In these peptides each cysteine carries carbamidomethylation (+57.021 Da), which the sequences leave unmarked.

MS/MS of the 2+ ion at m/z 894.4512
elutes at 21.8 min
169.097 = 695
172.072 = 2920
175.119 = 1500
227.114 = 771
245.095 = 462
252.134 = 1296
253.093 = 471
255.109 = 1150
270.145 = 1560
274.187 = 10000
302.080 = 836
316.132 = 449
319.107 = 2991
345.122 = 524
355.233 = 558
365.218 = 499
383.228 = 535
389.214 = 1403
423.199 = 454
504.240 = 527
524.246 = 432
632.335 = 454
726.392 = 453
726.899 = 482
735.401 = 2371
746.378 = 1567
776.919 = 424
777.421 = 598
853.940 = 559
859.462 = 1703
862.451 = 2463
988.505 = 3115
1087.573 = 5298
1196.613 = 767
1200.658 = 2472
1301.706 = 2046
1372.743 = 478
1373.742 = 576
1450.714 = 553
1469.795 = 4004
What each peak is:
y1 +R	175.119
y2 +V	274.187
y3 +D	389.214
y4 +D	504.240
y5 +K	632.335
y6 +N	746.378
y7 +I	859.462
y8 +E	988.505
y9 +V	1087.573
y10 +I	1200.658
y11 +T	1301.706
y12 +A	1372.743
y13 +P	1469.795
y13++	735.401
b2 +GN	172.072
b3 +M[Oxidation]	319.107
y13-H2O++	726.392
b3-CH4SO	255.109
b3-NH3	302.080
b5-CH4SO	423.199
b6-CH4SO	524.246
b14-CH4SO	1450.714
precursor-CH4SO++	862.451
internal PA	169.097
internal M[Oxidation]P	245.095
internal PAT-H2O	252.134
internal PAT	270.145
internal M[Oxidation]PA	316.132
internal PATI	383.228
y13-H2O++ M+1	726.899
y12 M+1	1373.742
Peptide: GNM[Oxidation]PATIVEINKDDVR
Confidence: 99%
Competing matches: none close
Intensity explained: 91%; Bond coverage: 14 of 15; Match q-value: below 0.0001; From protein: RNA chaperone ProQ (proQ, B6ELC5); Protein positions: 177-192; Residues the ladder does not order: G1-N2

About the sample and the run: Species: Aliivibrio salmonicida LFI1238. Sample conditions: strain: LFI1238; medium: minimal medium with 1% beta-chitin as sole carbon source; time: mid-exponential phase. The proteins underwent trypsin digestion. Instrument: Q Exactive; fragmentation: HCD.